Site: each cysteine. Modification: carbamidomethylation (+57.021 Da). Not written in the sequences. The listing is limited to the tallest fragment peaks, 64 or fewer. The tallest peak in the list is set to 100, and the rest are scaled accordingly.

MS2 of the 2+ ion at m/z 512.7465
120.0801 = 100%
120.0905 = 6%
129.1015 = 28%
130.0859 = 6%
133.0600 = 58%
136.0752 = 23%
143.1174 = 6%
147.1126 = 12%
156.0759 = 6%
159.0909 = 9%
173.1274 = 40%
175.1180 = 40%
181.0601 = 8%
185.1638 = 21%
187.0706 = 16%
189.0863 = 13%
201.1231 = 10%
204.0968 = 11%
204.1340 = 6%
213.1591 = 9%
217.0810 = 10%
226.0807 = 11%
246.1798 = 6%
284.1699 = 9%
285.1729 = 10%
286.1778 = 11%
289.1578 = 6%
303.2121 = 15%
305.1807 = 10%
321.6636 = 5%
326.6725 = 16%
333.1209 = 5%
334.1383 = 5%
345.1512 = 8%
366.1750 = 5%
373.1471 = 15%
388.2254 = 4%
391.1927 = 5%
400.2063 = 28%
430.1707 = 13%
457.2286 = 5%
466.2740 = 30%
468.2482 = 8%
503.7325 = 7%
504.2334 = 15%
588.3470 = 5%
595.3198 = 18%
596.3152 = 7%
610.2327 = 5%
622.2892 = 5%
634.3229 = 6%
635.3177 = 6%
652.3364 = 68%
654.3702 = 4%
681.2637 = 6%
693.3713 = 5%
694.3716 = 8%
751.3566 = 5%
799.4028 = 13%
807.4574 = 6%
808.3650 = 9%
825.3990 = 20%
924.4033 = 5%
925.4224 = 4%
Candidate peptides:
- (pyro)-QNFGEYKR (0.99)
PTMs: cyclisation to pyroglutamate on the N-terminus
Monoisotopic mass: 1023.4774 Da
Precursor error: +1.0 ppm
Bond coverage: 7 of 7
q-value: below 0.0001
Protein match: Nuclear pore complex protein 5 (npp-5, Q19131)
Location: 266-273
Observed mass: 1023.478 Da
Peak labels:
120.0801 = 100% F immonium
120.0905 = 6% ?
129.1015 = 28% ?
130.0859 = 6% ?
133.0600 = 58% ?
136.0752 = 23% Y immonium
143.1174 = 6% ?
147.1126 = 12% ?
156.0759 = 6% ?
159.0909 = 9% ?
173.1274 = 40% ?
175.1180 = 40% y1
181.0601 = 8% ?
185.1638 = 21% ?
187.0706 = 16% internal GE
189.0863 = 13% ?
201.1231 = 10% ?
204.0968 = 11% ?
204.1340 = 6% ?
213.1591 = 9% ?
217.0810 = 10% ?
226.0807 = 11% b2
246.1798 = 6% ?
284.1699 = 9% ?
285.1729 = 10% ?
286.1778 = 11% ?
289.1578 = 6% y4-H2O++
303.2121 = 15% y2
305.1807 = 10% ?
321.6636 = 5% ?
326.6725 = 16% y5++
333.1209 = 5% ?
334.1383 = 5% internal FGE
345.1512 = 8% a3
366.1750 = 5% ?
373.1471 = 15% b3
388.2254 = 4% ?
391.1927 = 5% ?
400.2063 = 28% y6++
430.1707 = 13% b4
457.2286 = 5% y7++
466.2740 = 30% y3
468.2482 = 8% ?
503.7325 = 7% precursor-H2O++
504.2334 = 15% precursor-NH3++
588.3470 = 5% ?
595.3198 = 18% y4
596.3152 = 7% ?
610.2327 = 5% ?
622.2892 = 5% ?
634.3229 = 6% y5-H2O
635.3177 = 6% ?
652.3364 = 68% y5
654.3702 = 4% ?
681.2637 = 6% ?
693.3713 = 5% ?
694.3716 = 8% ?
751.3566 = 5% ?
799.4028 = 13% y6
807.4574 = 6% ?
808.3650 = 9% ?
825.3990 = 20% ?
924.4033 = 5% ?
925.4224 = 4% ?

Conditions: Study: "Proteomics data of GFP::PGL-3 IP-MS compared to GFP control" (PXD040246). The specimen is from Caenorhabditis elegans. Experimental condition: material: embryos; treatment: heat stress (26 °C); extract: GFP-Trap immunoprecipitation. Proteins were proteolysed with trypsin. Instrument: Orbitrap Exploris 480; fragmentation: HCD.